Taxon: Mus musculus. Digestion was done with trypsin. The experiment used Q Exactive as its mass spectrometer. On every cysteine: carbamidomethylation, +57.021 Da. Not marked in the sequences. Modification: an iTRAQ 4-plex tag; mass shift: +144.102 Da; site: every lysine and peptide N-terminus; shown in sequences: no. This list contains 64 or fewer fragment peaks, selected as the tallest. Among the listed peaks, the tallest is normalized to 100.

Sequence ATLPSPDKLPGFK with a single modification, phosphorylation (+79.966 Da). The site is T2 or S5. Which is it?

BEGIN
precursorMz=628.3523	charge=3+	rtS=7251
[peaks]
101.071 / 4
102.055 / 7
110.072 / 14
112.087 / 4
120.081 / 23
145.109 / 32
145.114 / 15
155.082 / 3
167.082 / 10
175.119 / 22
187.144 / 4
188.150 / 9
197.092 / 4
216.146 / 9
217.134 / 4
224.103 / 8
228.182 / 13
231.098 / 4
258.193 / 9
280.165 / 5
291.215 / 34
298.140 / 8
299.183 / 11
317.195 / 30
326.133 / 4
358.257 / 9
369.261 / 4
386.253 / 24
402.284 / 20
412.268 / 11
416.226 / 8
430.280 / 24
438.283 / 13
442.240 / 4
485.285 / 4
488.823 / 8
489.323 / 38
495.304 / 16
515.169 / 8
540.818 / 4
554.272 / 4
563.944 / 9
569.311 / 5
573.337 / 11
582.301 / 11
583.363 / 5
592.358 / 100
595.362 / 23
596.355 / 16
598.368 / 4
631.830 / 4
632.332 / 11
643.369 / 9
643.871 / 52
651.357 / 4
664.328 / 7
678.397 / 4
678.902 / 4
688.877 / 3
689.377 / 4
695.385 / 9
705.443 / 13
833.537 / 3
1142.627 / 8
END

The position is S5, as in ATLPS(ph)PDKLPGFK. Supporting ion data: b2 at 317.195 and b3 at 430.280. Fit: S5, not T2.

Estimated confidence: 0.99
Fragment ions:
120.081	immonium F
145.109	cleaved tag
155.082	int(PG)
188.150	a1
216.146	b1
291.215	y1
299.183	b2-H2O
317.195	b2
402.284	a3
412.268	b3-H2O
430.280	b3
438.283	y2
485.285	int(PDK)
489.323	y6 2+
495.304	y3
540.818	b8-H3PO4 2+
592.358	y4
595.362	y8 2+
596.355	b5-H3PO4
598.368	int(PDKL)
678.397	y10-H3PO4 2+
678.902	y10-H3PO4 2+ isotope
705.443	y5